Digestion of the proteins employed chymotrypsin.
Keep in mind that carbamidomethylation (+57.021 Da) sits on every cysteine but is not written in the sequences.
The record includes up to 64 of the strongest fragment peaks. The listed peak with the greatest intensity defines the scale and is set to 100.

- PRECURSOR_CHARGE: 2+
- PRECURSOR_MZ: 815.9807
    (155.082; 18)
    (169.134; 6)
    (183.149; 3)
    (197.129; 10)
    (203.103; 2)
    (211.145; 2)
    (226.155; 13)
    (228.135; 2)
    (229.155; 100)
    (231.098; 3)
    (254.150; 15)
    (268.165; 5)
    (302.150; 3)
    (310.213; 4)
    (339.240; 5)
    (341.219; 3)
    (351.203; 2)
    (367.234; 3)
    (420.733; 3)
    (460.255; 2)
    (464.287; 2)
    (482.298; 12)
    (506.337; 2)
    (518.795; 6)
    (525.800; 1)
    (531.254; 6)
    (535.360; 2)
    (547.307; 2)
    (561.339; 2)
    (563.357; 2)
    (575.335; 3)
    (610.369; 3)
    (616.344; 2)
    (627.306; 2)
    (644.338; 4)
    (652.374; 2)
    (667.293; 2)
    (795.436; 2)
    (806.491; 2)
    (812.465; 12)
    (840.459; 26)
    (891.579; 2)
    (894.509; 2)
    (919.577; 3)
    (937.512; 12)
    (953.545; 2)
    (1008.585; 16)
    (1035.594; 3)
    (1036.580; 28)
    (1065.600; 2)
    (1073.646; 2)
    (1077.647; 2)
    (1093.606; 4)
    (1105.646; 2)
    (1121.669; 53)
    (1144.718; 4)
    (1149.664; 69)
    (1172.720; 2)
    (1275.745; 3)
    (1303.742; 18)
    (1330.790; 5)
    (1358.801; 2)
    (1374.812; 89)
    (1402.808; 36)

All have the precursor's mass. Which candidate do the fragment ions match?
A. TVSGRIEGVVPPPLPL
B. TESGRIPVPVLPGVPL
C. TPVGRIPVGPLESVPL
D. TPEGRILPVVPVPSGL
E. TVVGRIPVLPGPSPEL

Option: B; peptide: TESGRIPVPVLPGVPL. The b and y ions that match come to 2 for A, 15 for B, 4 for C, 0 for D and 0 for E.

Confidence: confident
Explained peaks: 155.082 -> internal-PG | 169.134 -> internal-PV-CO | 197.129 -> internal-PV | 203.103 -> a2 | 211.145 -> y2-H2O | 229.155 -> y2 | 231.098 -> b2 | 254.150 -> internal-PGV | 268.165 -> internal-LPG | 310.213 -> y3-H2O | 351.203 -> internal-PGVP | 367.234 -> y4-H2O | 420.733 -> b8²⁺ | 460.255 -> b9-H2O²⁺ | 464.287 -> internal-PVLPG | 482.298 -> y5 | 506.337 -> internal-PVPVL | 518.795 -> b10²⁺ | 531.254 -> b5 | 563.357 -> internal-PVLPGV | 575.335 -> b11²⁺ | 616.344 -> a6 | 627.306 -> b6-NH3 | 644.338 -> b6 | 652.374 -> b13²⁺ | 812.465 -> a8 | 840.459 -> b8 | 937.512 -> b9 | 1008.585 -> a10 | 1036.580 -> b10 | 1121.669 -> a11 | 1149.664 -> b11 | 1275.745 -> a13 | 1303.742 -> b13 | 1374.812 -> a14 | 1402.808 -> b14